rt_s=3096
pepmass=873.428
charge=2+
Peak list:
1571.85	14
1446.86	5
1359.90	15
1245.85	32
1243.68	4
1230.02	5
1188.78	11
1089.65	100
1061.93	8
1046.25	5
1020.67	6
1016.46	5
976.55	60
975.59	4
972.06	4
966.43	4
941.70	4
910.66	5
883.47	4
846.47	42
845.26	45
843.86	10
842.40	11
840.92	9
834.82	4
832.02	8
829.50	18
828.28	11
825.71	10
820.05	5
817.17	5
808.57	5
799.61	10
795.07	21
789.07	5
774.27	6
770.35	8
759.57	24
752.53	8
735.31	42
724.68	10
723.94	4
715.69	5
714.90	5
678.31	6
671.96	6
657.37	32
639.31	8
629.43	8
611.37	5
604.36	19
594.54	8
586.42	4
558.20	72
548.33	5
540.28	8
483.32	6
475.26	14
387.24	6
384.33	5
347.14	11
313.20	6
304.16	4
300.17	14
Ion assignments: 300.17: b3 | 347.14: y3 | 387.24: b4 | 475.26: y4 | 483.32: b5-18 | 540.28: b6-18 | 558.20: b6 | 604.36: y5 | 629.43: a7 | 639.31: b7-18 | 657.37: b7 | 723.94: y13^2 | 735.31: y6 | 752.53: b8-18 | 759.57: y14^2 | 770.35: b8 | 795.07: y15^2 | 883.47: b9 | 976.55: y8 | 1089.65: y9 | 1188.78: y10 | 1243.68: a12 | 1245.85: y11 | 1359.90: y12 | 1446.86: y13 | 1571.85: b15
Peptide: (+27.99)-EAASNGVLIQMEKGDR, probability 90%
Formula: C71H120N22O27S; Calculated monoisotopic mass: 1744.8414 Da; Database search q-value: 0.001

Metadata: The study covers Mus musculus and Rattus norvegicus. The sample: material: brain membrane fraction; treatment: affinity purification with anti-GRM4; method: Orbitrap Elite, CID top10. The proteins had been digested by trypsin. Ions fragmented via CID. The fragment scans are low resolution (about ±0.5 m/z).